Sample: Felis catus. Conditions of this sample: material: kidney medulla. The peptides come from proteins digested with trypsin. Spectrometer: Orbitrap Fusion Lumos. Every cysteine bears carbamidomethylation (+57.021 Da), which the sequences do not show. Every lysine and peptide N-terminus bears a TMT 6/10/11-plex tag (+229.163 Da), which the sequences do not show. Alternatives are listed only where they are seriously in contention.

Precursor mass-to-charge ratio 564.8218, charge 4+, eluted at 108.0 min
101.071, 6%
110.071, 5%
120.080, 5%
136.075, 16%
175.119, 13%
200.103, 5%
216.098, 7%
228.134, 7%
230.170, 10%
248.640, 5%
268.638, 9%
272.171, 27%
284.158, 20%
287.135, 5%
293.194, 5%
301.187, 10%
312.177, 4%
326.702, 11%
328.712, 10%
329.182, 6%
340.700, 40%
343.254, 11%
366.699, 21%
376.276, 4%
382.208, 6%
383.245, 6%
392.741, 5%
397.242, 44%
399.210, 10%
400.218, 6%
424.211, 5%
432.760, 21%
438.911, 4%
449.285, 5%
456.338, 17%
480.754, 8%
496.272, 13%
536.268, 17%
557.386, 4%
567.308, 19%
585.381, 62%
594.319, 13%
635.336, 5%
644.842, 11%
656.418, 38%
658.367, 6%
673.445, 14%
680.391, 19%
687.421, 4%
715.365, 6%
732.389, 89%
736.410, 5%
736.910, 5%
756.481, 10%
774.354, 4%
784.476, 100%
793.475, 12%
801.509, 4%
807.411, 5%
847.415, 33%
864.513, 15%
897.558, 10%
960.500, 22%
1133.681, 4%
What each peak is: 175.119 (y1 +R) | 312.177 (y2 +H) | 399.210 (y3 +S) | 536.268 (y4 +H) | 268.638 (y4++) | 635.336 (y5 +V) | 732.389 (y6 +P) | 366.699 (y6++) | 847.415 (y7 +D) | 424.211 (y7++) | 960.500 (y8 +I) | 480.754 (y8++) | 594.319 (y11++ +GGI) | 644.842 (y12++ +T) | 343.254 (b1 +L) | 456.338 (b2 +L) | 585.381 (b3 +E) | 656.418 (b4 +A) | 784.476 (b5 +Q) | 897.558 (b6 +I) | 715.365 (y6-NH3) | 557.386 (a3) | 756.481 (a5) | 200.103 (internal AQ) | 216.098 (internal TGG) | 228.134 (internal GGI) | 287.135 (internal ATGG) | 329.182 (internal TGGI) | 101.071 (Q immonium) | 110.071 (H immonium) | 230.170 (whole tag)
First choice: LLEAQIATGGIIDPVHSHR
Confidence: confident, 99%
Modifications: only the fixed ones
Calculated mass: 2255.2589 Da
Precursor error: -0.4 ppm
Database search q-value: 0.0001
Precursor neutral mass: 2255.258 Da
Stretches of unproven order: G9-I11